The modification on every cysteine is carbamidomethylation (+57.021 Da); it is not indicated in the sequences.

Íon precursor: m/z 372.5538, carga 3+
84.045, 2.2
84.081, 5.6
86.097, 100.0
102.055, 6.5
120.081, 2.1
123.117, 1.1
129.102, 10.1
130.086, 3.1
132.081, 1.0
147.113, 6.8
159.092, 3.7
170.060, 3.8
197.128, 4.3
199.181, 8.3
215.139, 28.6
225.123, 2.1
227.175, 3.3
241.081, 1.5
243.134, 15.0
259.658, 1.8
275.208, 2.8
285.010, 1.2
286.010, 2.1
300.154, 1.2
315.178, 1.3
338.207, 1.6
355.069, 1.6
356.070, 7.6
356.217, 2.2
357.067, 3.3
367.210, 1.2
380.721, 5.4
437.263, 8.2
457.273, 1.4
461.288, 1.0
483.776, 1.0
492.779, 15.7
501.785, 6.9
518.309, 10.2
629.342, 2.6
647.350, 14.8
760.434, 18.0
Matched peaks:
ion	m/z
Imm-E-H2O	84.045
Imm-K-NH3	84.081
Imm-L/I	86.097
Imm-E	102.055
y1-H2O	129.102
y1-NH3	130.086
y1	147.113
Imm-W	159.092
IL-CO internal	199.181
a2	215.139
b2-H2O	225.123
IL internal	227.175
b2	243.134
y4^2	259.658
y2	275.208
LEG internal	300.154
b3-H2O	338.207
b3	356.217
y6^2	380.721
y7^2	437.263
y3	461.288
y8-H2O^2	492.779
y8^2	501.785
y4	518.309
y5-H2O	629.342
y5	647.350
y6	760.434
ID: IQ(deam)ILEGWKK
Posterior probability: 99%
Modifications: deamidation on Q2
Chemical formula: C53H86N12O14
Calculated mass: 1114.6386 Da
Mass error: +0.8 ppm
Intensity explained: 89%
Species: Homo sapiens
Neutral mass: 1114.640 Da
Order not shown by the fragments: none

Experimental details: Sample from Homo sapiens. Sample conditions: material: glioblastoma cell line cells. Peptide fragmentation: HCD.